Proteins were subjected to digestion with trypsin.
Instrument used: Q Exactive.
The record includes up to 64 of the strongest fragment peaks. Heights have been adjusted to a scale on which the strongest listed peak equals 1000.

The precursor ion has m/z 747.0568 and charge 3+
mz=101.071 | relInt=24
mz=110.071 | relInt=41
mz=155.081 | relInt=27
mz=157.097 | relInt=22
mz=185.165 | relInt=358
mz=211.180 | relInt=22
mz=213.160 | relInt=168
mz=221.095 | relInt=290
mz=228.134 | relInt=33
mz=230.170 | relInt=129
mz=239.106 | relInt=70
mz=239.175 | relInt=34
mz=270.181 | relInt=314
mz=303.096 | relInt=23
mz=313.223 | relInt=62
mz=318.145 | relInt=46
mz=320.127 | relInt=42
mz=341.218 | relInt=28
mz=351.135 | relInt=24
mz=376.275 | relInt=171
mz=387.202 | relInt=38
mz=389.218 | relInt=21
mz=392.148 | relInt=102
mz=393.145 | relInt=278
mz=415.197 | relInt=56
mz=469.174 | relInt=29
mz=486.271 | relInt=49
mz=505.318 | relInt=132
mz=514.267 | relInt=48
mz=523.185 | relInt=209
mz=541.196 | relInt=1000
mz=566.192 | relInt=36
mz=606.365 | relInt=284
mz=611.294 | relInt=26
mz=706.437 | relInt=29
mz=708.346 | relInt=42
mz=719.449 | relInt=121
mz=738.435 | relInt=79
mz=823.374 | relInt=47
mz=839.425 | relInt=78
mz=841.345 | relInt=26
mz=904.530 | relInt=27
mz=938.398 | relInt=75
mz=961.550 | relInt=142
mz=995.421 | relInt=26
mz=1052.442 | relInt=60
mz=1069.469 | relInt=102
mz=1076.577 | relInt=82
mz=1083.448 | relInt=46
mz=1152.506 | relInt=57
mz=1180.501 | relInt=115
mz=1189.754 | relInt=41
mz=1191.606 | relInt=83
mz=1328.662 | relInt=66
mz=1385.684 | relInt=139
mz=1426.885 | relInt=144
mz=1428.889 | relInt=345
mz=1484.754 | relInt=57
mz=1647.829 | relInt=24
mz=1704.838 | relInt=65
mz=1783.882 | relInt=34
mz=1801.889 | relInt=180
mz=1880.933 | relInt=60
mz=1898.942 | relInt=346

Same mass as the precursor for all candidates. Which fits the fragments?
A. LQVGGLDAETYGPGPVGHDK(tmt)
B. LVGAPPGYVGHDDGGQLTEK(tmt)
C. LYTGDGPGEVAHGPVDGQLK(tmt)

Choice B, LVGAPPGYVGHDDGGQLTEK(tmt). The b and y ion matches total 3 for A, 18 for B and 1 for C.

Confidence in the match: high, 99%
Peak annotations: imm Q (101.071), imm H (110.071), int(PG) (155.081), int(VG) (157.097), a2 (185.165), b2 (213.160), int(VGA) (228.134), intact tag (230.170), b3 (270.181), a4 (313.223), int(PGY) (318.145), b4 (341.218), y1 (376.275), int(PPGY) (415.197), y2 (505.318), int(PPGYV) (514.267), y3 (606.365), int(PGYVGH) (611.294), y4 (719.449), y6 (904.530), y7 (961.550), y8 (1076.577), y9 (1191.606), y10 (1328.662), y11 (1385.684), y12 (1484.754), y13 (1647.829), y14 (1704.838), y15-18 (1783.882), y15 (1801.889), y16-18 (1880.933), y16 (1898.942)